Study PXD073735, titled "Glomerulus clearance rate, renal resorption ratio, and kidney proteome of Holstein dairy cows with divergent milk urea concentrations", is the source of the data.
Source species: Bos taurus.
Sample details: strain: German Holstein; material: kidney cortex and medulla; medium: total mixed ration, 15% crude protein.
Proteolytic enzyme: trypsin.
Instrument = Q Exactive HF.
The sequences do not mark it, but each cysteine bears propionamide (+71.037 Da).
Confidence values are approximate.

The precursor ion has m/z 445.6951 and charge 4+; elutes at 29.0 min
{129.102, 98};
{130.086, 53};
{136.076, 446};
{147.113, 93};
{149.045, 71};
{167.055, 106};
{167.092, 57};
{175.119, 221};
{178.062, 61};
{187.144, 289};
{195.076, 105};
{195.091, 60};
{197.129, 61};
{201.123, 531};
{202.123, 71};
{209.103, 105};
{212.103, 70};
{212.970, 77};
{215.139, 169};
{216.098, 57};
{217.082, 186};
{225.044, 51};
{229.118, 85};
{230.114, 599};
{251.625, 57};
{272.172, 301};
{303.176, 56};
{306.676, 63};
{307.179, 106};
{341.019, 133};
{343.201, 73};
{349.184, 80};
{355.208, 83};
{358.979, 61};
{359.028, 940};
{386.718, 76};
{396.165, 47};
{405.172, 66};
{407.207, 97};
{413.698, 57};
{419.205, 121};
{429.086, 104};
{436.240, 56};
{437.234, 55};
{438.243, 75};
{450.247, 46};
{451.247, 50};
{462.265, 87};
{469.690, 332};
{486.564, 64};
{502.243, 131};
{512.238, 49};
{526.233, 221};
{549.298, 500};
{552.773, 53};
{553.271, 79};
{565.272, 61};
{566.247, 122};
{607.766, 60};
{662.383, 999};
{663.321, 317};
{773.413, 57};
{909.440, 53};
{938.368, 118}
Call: GHFDHSQELYM(+15.99)M(+15.99)PR - near certain, 99%
Chemical formula: C76H110N22O24S2; Calculated monoisotopic mass: 1778.7505 Da; Mass error: +0.5 ppm; Matched intensity: 24%; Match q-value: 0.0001; Protein: SURF1-like protein (SURF1, A0AAA9TQL6); Location: 131-144; Organism: Bos taurus; Neutral mass: 1778.751 Da; Residues the ladder does not order: G1-H2, F3-Q7
Fragment matches: y1 175.12, y2 272.17, y3 419.21, y4 566.25, b2 195.09, b7^2 405.17, b8 938.37, b8^2 469.69, b9^2 526.23, b10^2 607.77, y3-CH4SO 355.21, y4-CH4SO 502.24, b7-H2O^2 396.17, a2 167.09, Y immonium 136.08